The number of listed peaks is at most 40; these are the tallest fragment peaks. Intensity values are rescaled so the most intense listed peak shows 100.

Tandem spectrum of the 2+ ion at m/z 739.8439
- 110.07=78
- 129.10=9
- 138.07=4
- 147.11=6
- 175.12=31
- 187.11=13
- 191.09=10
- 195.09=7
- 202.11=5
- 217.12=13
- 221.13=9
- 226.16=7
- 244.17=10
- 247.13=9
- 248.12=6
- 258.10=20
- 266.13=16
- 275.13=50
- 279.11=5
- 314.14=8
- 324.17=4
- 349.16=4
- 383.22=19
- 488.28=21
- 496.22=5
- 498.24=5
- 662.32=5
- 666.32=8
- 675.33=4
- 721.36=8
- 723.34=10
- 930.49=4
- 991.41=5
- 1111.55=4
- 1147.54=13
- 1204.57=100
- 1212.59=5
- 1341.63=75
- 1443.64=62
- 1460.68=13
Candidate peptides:
1. HHGGC[Carbamidomethyl]EVVDLAER - 99%
Mods: carbamidomethylation on C5 | Molecular formula: C60H95N21O21S | Share of listed intensity explained: 59% | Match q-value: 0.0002 | Source protein: Serine hydroxymethyltransferase (glyA2, A0ABY3YZ39) | Residues the ladder does not order: G4-C5, E6-D9, L10-E12
Explained peaks: 110.07 is imm. H, 175.12 is y1, 195.09 is internal-HG, 247.13 is a2, 275.13 is b2, 314.14 is b3-H2O, 488.28 is y4, 662.32 is y12-H2O(2+), 930.49 is y8, 991.41 is b9, 1147.54 is y10, 1204.57 is y11, 1341.63 is y12

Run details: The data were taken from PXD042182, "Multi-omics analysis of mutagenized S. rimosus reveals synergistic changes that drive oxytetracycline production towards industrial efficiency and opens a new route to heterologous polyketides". Species of origin: Streptomyces rimosus subsp. rimosus. Sample conditions: material: cells. Protease: trypsin. Data acquired on Q Exactive HF. Fragment peaks have been charge-reduced to 1+ wherever their charge could be determined.